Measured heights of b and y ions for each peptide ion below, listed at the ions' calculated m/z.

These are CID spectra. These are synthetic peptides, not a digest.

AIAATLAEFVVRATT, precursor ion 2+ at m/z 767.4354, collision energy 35
221.113 / 1 y2
256.166 / 3 b3
292.150 / 2 y3
327.203 / 1 b4
397.232 / 1 y7^2+
428.250 / 2 b5
448.251 / 12 y4
541.334 / 2 b6
547.320 / 8 y5
604.338 / 1 y11^2+
612.372 / 2 b7
621.864 / 55 b12^2+
646.388 / 4 y6
657.382 / 19 b13^2+
675.375 / 1 y13^2+
707.906 / 100 b14^2+
731.917 / 1 y14^2+
741.414 / 4 b8
793.457 / 3 y7
888.483 / 3 b9
922.499 / 2 y8
987.551 / 8 b10
993.536 / 3 y9
1086.619 / 13 b11
1106.620 / 1 y10
1207.668 / 1 y11
1242.720 / 20 b12
1278.705 / 1 y12
1313.758 / 11 b13
1349.742 / 1 y13
1414.805 / 1 b14

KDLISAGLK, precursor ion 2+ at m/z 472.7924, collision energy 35
147.113 / 12 y1
238.147 / 1 y5^2+
244.129 / 13 b2
260.197 / 9 y2
279.168 / 1 b5^2+
317.218 / 9 y3
343.198 / 1 b7^2+
351.231 / 1 y7^2+
357.213 / 14 b3
388.255 / 6 y4
399.740 / 1 b8^2+
408.745 / 17 y8^2+
475.287 / 1 y5
557.329 / 4 b5
588.372 / 64 y6
628.366 / 4 b6
685.388 / 10 b7
701.456 / 43 y7
798.472 / 25 b8
816.483 / 100 y8

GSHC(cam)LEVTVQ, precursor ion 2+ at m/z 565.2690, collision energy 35
246.145 / 13 y2
278.121 / 1 b5^2+
282.120 / 1 b3
347.193 / 18 y3
392.176 / 1 b7^2+
442.150 / 1 b4
442.700 / 6 b8^2+
446.261 / 11 y4
492.234 / 29 b9^2+
493.242 / 1 y8^2+
555.234 / 9 b5
575.304 / 1 y5
684.277 / 15 b6
688.388 / 1 y6
783.345 / 56 b7
848.418 / 1 y7
884.393 / 29 b8
983.461 / 100 b9
985.477 / 1 y8

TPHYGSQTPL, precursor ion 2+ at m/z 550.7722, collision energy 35
199.108 / 1 b2
229.155 / 74 y2
278.629 / 1 b5^2+
322.145 / 1 b6^2+
330.202 / 10 y3
336.167 / 2 b3
386.175 / 1 b7^2+
436.698 / 2 b8^2+
451.722 / 1 y8^2+
458.261 / 1 y4
485.225 / 6 b9^2+
499.230 / 2 b4
500.248 / 1 y9^2+
545.293 / 1 y5
556.251 / 1 b5
602.314 / 1 y6
643.283 / 1 b6
765.378 / 2 y7
771.342 / 11 b7
872.390 / 100 b8
902.437 / 1 y8
969.442 / 1 b9
999.489 / 1 y9

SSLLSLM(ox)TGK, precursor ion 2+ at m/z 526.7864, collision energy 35
147.113 / 1 y1
175.071 / 3 b2
204.134 / 2 y2
283.154 / 1 y5^2+
288.155 / 23 b3
305.182 / 11 y3
383.212 / 5 y7^2+
401.239 / 30 b4
439.754 / 31 y8^2+
452.217 / 20 y4
483.270 / 2 y9^2+
488.271 / 10 b5
565.301 / 26 y5
601.356 / 5 b6
652.333 / 100 y6
748.391 / 8 b7
765.417 / 50 y7
849.439 / 4 b8
878.502 / 13 y8
906.460 / 2 b9
965.534 / 1 y9

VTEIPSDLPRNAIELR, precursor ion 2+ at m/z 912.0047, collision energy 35
288.203 / 15 y2
330.166 / 2 b3
417.246 / 1 y3
443.250 / 2 b4
484.785 / 4 y8^2+
530.330 / 1 y4
540.303 / 1 b5
541.327 / 100 y9^2+
598.841 / 2 y10^2+
601.367 / 3 y5
627.335 / 1 b6
642.357 / 1 y11^2+
647.344 / 1 b12^2+
690.883 / 17 y12^2+
703.886 / 1 b13^2+
715.410 / 6 y6
742.362 / 5 b7
747.425 / 62 y13^2+
768.407 / 1 b14^2+
811.947 / 4 y14^2+
824.949 / 1 b15^2+
855.446 / 2 b8
862.471 / 3 y15^2+
871.511 / 2 y7
952.499 / 2 b9
968.564 / 6 y8
1081.648 / 19 y9
1108.600 / 3 b10
1222.643 / 2 b11
1283.707 / 1 y11
1293.680 / 2 b12
1380.759 / 5 y12
1406.764 / 3 b13
1493.844 / 1 y13
1535.806 / 41 b14
1622.886 / 1 y14
1648.891 / 10 b15

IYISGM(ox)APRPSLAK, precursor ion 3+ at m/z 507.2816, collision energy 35
147.113 / 1 y1
218.150 / 1 y2
277.155 / 14 b2
331.234 / 1 y3
336.214 / 1 y6^2+
390.239 / 3 b3
418.266 / 1 y4
420.259 / 1 y8^2+
477.271 / 2 b4
493.776 / 1 y9^2+
503.263 / 1 b9^2+
515.319 / 1 y5
522.287 / 4 y10^2+
534.292 / 1 b5
551.789 / 1 b10^2+
565.803 / 27 y11^2+
622.345 / 100 y12^2+
651.847 / 1 b12^2+
681.328 / 1 b6
687.366 / 1 b13^2+
703.877 / 5 y13^2+
752.365 / 1 b7
768.473 / 1 y7
839.510 / 1 y8
849.417 / 1 b8

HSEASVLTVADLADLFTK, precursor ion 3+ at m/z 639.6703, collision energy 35
198.118 / 1 y3^2+
213.093 / 2 b4^2+
225.098 / 1 b2
248.160 / 19 y2
254.660 / 1 y4^2+
306.143 / 1 b6^2+
312.174 / 1 y5^2+
354.141 / 2 b3
362.685 / 8 b7^2+
395.229 / 51 y3
404.234 / 39 y7^2+
413.209 / 16 b8^2+
425.178 / 5 b4
461.748 / 1 y8^2+
462.743 / 35 b9^2+
497.266 / 4 y9^2+
498.261 / 53 b10^2+
508.313 / 29 y4
512.210 / 5 b5
546.800 / 9 y10^2+
555.775 / 39 b11^2+
597.324 / 17 y11^2+
611.278 / 62 b6
612.317 / 100 b12^2+
623.340 / 93 y5
647.836 / 8 b13^2+
694.377 / 86 y6
703.401 / 8 y13^2+
705.349 / 24 b14^2+
724.362 / 25 b7
746.917 / 1 y14^2+
761.891 / 52 b15^2+
782.435 / 2 y15^2+
807.461 / 45 y7
825.410 / 20 b8
835.425 / 58 b16^2+
846.956 / 3 y16^2+
885.949 / 43 b17^2+
890.472 / 5 y17^2+
922.488 / 55 y8
924.479 / 13 b9
993.525 / 57 y9
995.516 / 12 b10
1092.594 / 6 y10
1110.543 / 25 b11
1193.641 / 4 y11
1294.664 / 1 b13
1405.794 / 1 y13
1409.691 / 1 b14
1522.775 / 1 b15

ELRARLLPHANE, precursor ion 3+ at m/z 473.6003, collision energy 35
148.060 / 5 y1
200.121 / 1 b3^2+
243.134 / 1 b2
262.103 / 17 y2
284.130 / 1 y5^2+
313.690 / 6 b5^2+
333.140 / 9 y3
370.232 / 3 b6^2+
397.214 / 1 y7^2+
399.235 / 3 b3
426.774 / 22 b7^2+
475.264 / 8 y8^2+
475.301 / 8 b8^2+
510.783 / 1 y9^2+
543.830 / 100 b9^2+
567.252 / 7 y5
579.349 / 81 b10^2+
588.833 / 3 y10^2+
626.373 / 1 b5
636.370 / 68 b11^2+
645.375 / 6 y11^2+
680.336 / 1 y6
739.457 / 1 b6
793.420 / 1 y7
852.541 / 1 b7
949.521 / 1 y8
949.594 / 1 b8

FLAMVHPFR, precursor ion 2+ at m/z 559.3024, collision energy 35
175.119 / 16 y1
261.160 / 21 b2
278.653 / 4 y4^2+
322.187 / 11 y2
328.187 / 5 y5^2+
332.197 / 33 b3
350.186 / 5 b6^2+
393.708 / 6 y6^2+
419.240 / 79 y3
429.226 / 100 y7^2+
463.237 / 14 b4
472.247 / 4 b8^2+
485.768 / 24 y8^2+
556.299 / 2 y4
562.306 / 1 b5
655.367 / 48 y5
699.365 / 47 b6
786.408 / 36 y6
796.417 / 1 b7
857.445 / 70 y7
943.486 / 12 b8
970.529 / 14 y8